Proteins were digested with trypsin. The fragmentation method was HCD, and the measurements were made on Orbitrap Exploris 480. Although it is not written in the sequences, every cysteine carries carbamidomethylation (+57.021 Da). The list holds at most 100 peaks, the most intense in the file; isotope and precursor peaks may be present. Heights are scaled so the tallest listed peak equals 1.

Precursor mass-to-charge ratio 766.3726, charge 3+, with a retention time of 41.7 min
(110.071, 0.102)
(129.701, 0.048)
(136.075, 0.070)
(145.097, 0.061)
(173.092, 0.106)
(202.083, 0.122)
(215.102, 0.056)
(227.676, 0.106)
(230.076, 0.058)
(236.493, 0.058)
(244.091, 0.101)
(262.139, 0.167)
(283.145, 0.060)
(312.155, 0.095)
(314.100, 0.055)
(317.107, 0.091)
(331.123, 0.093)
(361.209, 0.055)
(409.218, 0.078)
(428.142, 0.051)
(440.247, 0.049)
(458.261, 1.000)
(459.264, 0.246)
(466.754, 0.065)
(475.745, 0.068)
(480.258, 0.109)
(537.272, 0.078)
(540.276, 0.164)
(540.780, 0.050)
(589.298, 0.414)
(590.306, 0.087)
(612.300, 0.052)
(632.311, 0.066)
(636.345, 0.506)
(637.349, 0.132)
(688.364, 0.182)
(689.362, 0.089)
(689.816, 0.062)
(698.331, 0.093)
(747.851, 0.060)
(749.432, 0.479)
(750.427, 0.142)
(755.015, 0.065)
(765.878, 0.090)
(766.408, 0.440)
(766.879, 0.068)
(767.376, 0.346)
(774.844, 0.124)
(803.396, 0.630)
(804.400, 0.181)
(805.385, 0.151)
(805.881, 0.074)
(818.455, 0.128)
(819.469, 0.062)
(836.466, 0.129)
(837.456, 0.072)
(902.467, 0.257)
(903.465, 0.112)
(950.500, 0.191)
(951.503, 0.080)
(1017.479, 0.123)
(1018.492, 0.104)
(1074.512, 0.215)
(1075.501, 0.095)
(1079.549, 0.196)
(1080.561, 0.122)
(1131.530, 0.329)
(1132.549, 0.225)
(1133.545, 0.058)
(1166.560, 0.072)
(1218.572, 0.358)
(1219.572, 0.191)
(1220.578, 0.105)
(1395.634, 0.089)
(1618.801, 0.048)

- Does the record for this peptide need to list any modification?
  No.

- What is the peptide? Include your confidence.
  TAVHAGVISNESGGDVDVMPVDK
Estimated probability: 0.99

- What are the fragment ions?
  - 458.261: y4
- 803.396: y7
- 636.345: b7
- 749.432: b8
- 589.298: y5
- 1218.572: y12
- 1131.530: y11
- 902.467: y8
- 459.264: y4 isotope
- 1074.512: y10
- 1079.549: b11
- 1219.572: y12 isotope
- 950.500: b10
- 688.364: y6
- 804.400: y7 isotope
- 262.139: y2
- 540.276: b11 2+
- 805.385: b17 2+
- 637.349: b7 isotope
- 836.466: b9
- 818.455: b9-H2O
- 774.844: y15 2+
- 1017.479: y9
- 202.083: int. SN
- 1080.561: b11 isotope
- 903.465: y8 isotope
- 480.258: b5
- 173.092: b2
- 1220.578: y12 2nd isotope
- 110.071: imm H
- 244.091: int. NE
- 312.155: int. PVD
- 698.331: b15 2+
- 331.123: int. SNE
- 317.107: int. SGGD
- 689.362: y6 isotope
- 1395.634: b15
- 590.306: y5 isotope
- 951.503: b10 isotope
- 409.218: b4
- 537.272: b6
- 805.881: b17 2+ isotope
- 1166.560: b12
- 632.311: b14-NH3 2+
- 466.754: b10-H2O 2+
- 689.816: b15-NH3 2+
- 145.097: a2
- 747.851: b16 2+
- 230.076: int. GGD
- 215.102: int. DV
- 361.209: y3
- 612.300: b13 2+
- 540.780: b11 2+ isotope
- 440.247: y4-H2O

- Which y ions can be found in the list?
  y2, y3, y4, y5, y6, y7, y8, y9, y10, y11, y12 and y15.

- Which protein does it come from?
  Cysteine-rich secretory protein LCCL domain-containing 2 (CRISPLD2, Q9H0B8), residues 442 to 464.

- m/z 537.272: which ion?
  Ion b6 is the peak at m/z 537.272: the first 6 residues (TAVHAG), charge 1+.

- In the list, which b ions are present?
  b2, b4, b5, b6, b7, b8, b9, b10, b11, b12, b13, b15, b16 and b17.